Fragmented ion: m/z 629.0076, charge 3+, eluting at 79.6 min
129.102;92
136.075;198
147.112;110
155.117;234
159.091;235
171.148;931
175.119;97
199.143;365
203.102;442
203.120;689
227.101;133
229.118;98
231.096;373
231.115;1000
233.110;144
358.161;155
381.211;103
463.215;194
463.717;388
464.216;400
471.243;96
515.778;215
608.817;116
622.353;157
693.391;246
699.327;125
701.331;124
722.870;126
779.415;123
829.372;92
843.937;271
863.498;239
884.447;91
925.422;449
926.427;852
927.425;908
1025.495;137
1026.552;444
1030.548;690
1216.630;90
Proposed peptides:
#1 VVELDLWPSKNDTQIK | probable
Elemental formula: C85H137N21O27; Intensity explained: 30%; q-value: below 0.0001; Order not fixed by the main ion series: D5-L6, P8-I15
Peak annotations:
147.112	y1 +K
1030.548	y9
515.778	y9++
1216.630	y10 +W
608.817	y10++
722.870	y12++ +DL
779.415	y13++ +L
843.937	y14++ +E
199.143	b2 +VV
129.102	y1-H2O
171.148	a2
358.161	internal ELD
471.243	internal ELDL
159.091	W immonium
Further peaks fit a co-eluting peptide: TEYGLAAGIFSK/2 at m/z 628.83, with b2 231.096, y3 381.211, y6 622.353, y7 693.391, y9 863.498, y10 1026.552

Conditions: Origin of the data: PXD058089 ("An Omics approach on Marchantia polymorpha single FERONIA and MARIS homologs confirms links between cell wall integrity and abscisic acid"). The sample is from Marchantia polymorpha. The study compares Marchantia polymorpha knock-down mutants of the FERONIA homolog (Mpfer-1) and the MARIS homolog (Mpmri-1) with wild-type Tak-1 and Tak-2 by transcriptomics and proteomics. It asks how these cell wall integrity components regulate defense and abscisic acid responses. Sample conditions: run type: fraction series; material: thallus with rhizoids; pooled conditions: Tak-1, Tak-2, Mpfer-1, Mpmri-1; extract: strong cation exchange fractionation; fraction: SCX fraction 8. Digestion: trypsin. The mass spectrometer used was Q Exactive Plus, with HCD as the fragmentation method.